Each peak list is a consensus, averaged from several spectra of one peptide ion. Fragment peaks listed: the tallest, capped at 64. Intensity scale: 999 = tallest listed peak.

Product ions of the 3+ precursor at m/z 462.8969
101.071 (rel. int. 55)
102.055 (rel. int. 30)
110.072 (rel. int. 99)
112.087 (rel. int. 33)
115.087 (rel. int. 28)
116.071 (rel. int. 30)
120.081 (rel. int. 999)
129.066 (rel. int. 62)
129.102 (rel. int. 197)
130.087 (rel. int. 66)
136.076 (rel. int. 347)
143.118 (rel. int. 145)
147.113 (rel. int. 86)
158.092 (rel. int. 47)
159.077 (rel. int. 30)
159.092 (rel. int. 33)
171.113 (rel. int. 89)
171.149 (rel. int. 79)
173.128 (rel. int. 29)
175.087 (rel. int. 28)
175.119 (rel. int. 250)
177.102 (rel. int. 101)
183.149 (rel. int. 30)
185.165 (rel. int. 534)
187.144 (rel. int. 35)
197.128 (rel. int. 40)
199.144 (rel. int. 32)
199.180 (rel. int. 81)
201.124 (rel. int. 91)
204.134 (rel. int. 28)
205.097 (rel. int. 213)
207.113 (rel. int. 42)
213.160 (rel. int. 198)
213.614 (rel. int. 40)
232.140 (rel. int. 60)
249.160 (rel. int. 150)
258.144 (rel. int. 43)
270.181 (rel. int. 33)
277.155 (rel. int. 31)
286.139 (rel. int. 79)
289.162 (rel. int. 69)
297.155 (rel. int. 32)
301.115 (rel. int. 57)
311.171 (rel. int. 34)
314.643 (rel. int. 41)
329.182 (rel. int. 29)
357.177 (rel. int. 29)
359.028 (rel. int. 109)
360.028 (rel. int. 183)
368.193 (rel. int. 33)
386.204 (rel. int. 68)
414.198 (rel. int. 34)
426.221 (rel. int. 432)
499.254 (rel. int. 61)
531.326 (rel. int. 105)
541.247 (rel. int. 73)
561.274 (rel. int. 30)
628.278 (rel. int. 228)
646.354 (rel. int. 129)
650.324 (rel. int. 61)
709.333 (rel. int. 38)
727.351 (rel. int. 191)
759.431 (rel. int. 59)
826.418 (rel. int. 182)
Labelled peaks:
immonium F	120.081
int. IV-CO	185.165
y4	426.221
y1	175.119
y6	628.278
b2	205.097
int. IV	213.160
y7	727.351
y8	826.418
int. GI-CO	143.118
a2	177.102
immonium H	110.072
int. GI	171.113
int. DGI	286.139
int. VV-CO	171.149
y5	541.247
y3	289.162
int. GA	129.066
y2	232.140
int. GADG	301.115
int. GA-CO	101.071
y1-NH3	158.092
y6²⁺	314.643
y4²⁺	213.614
y7-H2O	709.333
immonium R-NH3	112.087
int. GIV	270.181
int. VV	199.144
int. ADGI	357.177
Likeliest peptide: FGADGIVVSN[+0.9840]HGGR, 0.99
Mods: deamidation on N10; Molecular formula: C59H91N19O20; Bonds covered: 9 of 13; Protein match: L-lactate dehydrogenase (lldD, P33232); Taxon: Escherichia coli

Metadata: Material from Escherichia coli was analysed. The technique used to fragment the peptides was HCD.